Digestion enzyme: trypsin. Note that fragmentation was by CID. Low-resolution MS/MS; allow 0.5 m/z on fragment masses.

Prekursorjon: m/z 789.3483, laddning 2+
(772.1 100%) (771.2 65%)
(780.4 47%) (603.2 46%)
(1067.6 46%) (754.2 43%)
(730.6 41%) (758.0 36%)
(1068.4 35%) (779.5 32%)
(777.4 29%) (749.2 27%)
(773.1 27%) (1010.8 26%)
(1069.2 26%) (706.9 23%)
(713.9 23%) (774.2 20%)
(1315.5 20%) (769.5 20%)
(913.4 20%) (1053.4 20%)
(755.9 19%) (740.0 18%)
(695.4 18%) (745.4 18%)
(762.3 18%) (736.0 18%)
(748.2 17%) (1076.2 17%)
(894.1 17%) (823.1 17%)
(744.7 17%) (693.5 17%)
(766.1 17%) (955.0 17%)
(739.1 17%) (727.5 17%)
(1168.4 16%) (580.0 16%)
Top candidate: VYFDSWDEFVDR (high)
Mods: none
Molecular formula: C74H96N16O23
Calculated monoisotopic mass: 1576.6834 Da
Explained intensity: 10%
Bonds covered: 5 of 11
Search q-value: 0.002
Observed mass: 1576.682 Da
Stretches of unproven order: S5-D7, E8-R12
Fragment matches: y11²⁺ = 740.0 | y6-H2O = 762.3 | b7 = 913.4 | y8 = 1053.4 | y9 = 1168.4 | y10 = 1315.5